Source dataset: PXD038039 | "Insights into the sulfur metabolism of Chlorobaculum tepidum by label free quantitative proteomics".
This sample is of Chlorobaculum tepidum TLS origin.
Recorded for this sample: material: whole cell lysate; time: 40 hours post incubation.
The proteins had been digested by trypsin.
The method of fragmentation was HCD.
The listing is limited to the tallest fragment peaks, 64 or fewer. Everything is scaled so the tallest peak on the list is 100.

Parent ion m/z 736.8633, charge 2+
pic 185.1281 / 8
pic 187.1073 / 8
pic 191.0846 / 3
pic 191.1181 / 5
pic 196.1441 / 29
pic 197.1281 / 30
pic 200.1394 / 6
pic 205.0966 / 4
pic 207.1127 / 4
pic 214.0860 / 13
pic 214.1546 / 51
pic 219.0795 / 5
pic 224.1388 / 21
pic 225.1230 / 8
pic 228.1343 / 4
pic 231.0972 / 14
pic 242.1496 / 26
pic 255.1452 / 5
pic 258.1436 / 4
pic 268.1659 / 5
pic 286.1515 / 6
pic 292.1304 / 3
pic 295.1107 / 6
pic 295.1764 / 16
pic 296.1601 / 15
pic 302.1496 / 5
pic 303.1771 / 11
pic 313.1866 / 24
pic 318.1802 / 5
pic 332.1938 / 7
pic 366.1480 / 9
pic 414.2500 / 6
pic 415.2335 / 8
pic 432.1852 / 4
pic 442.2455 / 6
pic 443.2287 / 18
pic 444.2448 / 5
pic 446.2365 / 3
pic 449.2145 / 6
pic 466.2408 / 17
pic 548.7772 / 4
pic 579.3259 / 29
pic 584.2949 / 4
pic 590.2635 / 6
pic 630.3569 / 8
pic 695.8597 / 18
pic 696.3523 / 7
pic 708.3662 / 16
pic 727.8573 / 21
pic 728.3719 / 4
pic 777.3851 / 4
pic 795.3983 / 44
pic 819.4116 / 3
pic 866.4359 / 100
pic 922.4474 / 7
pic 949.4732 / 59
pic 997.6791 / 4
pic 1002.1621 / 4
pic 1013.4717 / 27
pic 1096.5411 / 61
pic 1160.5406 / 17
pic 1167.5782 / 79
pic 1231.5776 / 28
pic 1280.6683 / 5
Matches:
  QLAFM(ox)ASELYQR (0.99)
Modifications: oxidation on M5; Elemental formula: C65H101N17O20S; Theoretical neutral mass: 1471.7130 Da; Share of listed intensity explained: 77%; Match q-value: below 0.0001; Protein: Glucokinase, putative (CT2007, Q8KAZ1); Location: 46-57; Species: Chlorobaculum tepidum
Peaks accounted for:
303.18	y2
466.24	y3
579.33	y4
708.37	y5
795.40	y6
866.44	y7
1013.47	y8
1160.54	y9
1231.58	y10
242.15	b2
313.19	b3
286.15	y2-NH3
449.21	y3-NH3
777.39	y6-H2O
949.47	y8-CH4SO
1096.54	y9-CH4SO
1167.58	y10-CH4SO
1280.67	y11-CH4SO
224.14	b2-H2O
225.12	b2-NH3
295.18	b3-H2O
296.16	b3-NH3
442.25	b4-H2O
443.23	b4-NH3
590.26	b5-NH3
214.15	a2
727.86	prec-H2O 2+
185.13	internal-LA
191.08	internal-M(ox)A-CO
219.08	internal-M(ox)A
292.13	internal-YQ
295.11	internal-FM(ox)
332.19	internal-LAF
366.15	internal-AFM(ox)